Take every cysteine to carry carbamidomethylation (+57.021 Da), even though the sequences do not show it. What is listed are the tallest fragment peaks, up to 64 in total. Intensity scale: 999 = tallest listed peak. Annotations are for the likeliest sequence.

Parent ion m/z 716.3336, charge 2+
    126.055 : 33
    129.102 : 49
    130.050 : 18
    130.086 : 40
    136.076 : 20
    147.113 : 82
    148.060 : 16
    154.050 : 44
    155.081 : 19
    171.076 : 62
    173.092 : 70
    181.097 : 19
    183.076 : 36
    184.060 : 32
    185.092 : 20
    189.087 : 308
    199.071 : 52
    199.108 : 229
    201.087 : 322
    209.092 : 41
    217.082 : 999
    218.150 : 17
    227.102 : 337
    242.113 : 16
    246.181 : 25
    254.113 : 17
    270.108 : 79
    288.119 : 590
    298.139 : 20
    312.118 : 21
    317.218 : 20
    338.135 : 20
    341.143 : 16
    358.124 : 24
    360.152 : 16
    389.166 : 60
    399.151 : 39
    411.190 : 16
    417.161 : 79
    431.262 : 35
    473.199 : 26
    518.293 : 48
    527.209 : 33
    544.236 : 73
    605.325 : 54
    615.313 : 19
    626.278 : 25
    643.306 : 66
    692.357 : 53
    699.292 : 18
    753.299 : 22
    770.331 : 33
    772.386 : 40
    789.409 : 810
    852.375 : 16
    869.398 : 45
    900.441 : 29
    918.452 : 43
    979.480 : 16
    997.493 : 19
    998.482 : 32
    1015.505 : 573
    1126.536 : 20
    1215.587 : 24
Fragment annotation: [(129.102, "y1-H2O"), (130.086, "y1-NH3"), (147.113, "y1"), (173.092, "internal-EA-CO"), (183.076, "internal-EA-H2O"), (185.092, "internal-PS"), (189.087, "a2"), (199.071, "b2-H2O"), (199.108, "internal-EP-CO"), (201.087, "internal-EA"), (209.092, "internal-EP-H2O"), (217.082, "b2"), (227.102, "internal-EP"), (246.181, "y2"), (270.108, "b3-H2O"), (288.119, "b3"), (298.139, "internal-AEP"), (317.218, "y3"), (360.152, "internal-SSNA"), (389.166, "a4"), (399.151, "b4-H2O"), (411.190, "internal-PEPS"), (417.161, "b4"), (431.262, "y4"), (473.199, "internal-PSSSN"), (518.293, "y5"), (544.236, "internal-PSSSNA"), (605.325, "y6"), (692.357, "y7"), (772.386, "y8-NH3"), (789.409, "y8"), (900.441, "y9-H2O"), (918.452, "y9"), (997.493, "y10-H2O"), (998.482, "y10-NH3"), (1015.505, "y10"), (1126.536, "y11-H2O"), (1215.587, "y12")]
Possible sequences: {"SEAEPEPSSSNAVK": 0.99}
Modifications: none | Calculated mass: 1430.6525 Da | Cleavages seen: 12 of 13 | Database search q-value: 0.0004 | Protein match: Replication termination factor 2 (LOC118273824, A0A9R0DB87) | Precursor neutral mass: 1430.653 Da | Residues the ladder does not order: S1-E2

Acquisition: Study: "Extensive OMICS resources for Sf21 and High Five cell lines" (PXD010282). The study covers Spodoptera frugiperda and Trichoplusia ni. Conditions of this sample: strain: Sf21; material: cells; extract: tryptic peptides, high pH reversed-phase prefractionated; method: MaxQuant Andromeda peak list, HCD FTMS. Cleaved with trypsin. Processing: isotope clusters collapsed and converted to charge 1; other peaks left as measured.